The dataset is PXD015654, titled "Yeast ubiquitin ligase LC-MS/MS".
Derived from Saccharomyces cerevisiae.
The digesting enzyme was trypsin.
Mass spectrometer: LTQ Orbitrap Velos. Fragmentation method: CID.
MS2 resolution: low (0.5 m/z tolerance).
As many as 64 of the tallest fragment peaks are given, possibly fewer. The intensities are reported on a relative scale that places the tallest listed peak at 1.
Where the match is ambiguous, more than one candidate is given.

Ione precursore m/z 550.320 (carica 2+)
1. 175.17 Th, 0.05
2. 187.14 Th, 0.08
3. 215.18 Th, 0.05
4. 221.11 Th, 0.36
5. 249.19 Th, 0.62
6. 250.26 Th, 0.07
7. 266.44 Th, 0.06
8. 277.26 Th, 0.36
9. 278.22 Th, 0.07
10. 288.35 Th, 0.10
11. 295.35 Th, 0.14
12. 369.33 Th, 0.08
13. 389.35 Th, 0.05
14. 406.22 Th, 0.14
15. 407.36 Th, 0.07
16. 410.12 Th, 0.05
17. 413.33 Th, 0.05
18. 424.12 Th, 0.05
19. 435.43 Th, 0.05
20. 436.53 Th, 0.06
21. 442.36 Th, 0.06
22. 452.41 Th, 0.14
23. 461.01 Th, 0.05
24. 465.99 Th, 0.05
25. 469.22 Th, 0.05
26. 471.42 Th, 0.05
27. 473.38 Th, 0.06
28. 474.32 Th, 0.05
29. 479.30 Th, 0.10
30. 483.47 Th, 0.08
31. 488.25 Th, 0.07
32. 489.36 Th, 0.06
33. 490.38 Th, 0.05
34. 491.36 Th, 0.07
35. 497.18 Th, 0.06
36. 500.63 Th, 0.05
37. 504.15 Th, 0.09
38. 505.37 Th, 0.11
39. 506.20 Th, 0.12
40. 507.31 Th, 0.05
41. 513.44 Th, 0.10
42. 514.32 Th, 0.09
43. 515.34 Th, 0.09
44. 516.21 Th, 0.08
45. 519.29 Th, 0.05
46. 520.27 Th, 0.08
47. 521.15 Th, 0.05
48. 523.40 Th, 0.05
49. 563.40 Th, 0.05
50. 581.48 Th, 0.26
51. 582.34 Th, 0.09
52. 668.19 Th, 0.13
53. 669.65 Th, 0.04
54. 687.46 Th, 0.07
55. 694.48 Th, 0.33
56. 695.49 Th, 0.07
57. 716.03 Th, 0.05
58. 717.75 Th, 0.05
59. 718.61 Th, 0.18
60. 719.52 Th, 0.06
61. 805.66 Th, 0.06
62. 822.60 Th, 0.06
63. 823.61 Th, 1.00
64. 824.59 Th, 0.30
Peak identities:
  266.44 y(2) +IK[+6.0201]
  452.41 y(4) +SV
  581.48 y(5) +E
  694.48 y(6) +I
  823.61 y(7) +E
  277.26 b(2) +YL
  406.22 b(3) +E
  519.29 b(4) +I
  435.43 y(4)-NH3
  563.40 y(5)-H2O
  249.19 a(2)
  491.36 a(4)
  582.34 y(5) isotope
  695.49 y(6) isotope
  824.59 y(7) isotope
Possible sequences:
1) YLEIESVIK[+6.0201] - secure
PTMs: a heavy SILAC label on K9; Bonds covered: 5 of 8; From protein: Mitochondrial metal transporter 2 (MMT2, Q08970); Protein positions: 362-370; Taxon: Saccharomyces cerevisiae